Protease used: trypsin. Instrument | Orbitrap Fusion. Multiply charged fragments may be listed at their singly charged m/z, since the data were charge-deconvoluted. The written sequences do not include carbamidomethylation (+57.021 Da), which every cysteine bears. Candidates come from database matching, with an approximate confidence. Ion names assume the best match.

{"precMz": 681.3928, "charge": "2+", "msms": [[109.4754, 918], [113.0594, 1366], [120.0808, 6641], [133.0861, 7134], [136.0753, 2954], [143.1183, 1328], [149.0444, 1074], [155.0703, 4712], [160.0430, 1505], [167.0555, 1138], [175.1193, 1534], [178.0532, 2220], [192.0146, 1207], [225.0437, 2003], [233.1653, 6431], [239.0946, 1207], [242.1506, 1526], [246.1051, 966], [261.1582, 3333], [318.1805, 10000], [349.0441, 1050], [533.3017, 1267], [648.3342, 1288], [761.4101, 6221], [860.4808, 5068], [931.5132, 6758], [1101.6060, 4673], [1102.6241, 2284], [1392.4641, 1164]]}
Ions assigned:
- y1, 175.1193
- y5, 533.3017
- y6, 648.3342
- y7, 761.4101
- y8, 860.4808
- y9, 931.5132
- y11, 1101.6060
- b2, 261.1582
- b3, 318.1805
- a2, 233.1653
- internal GLA, 242.1506
- internal TSG, 246.1051
- imm F, 120.0808
Call: LFGLAVLDITSGR (prob. 0.99)
Modified residues: none
Molecular formula: C62H104N16O18
Calculated mass: 1360.7715 Da
Intensity explained: 63%
Backbone bonds with an ion: 8 of 12
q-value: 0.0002
Order not shown by the fragments: L1-F2, I9-G12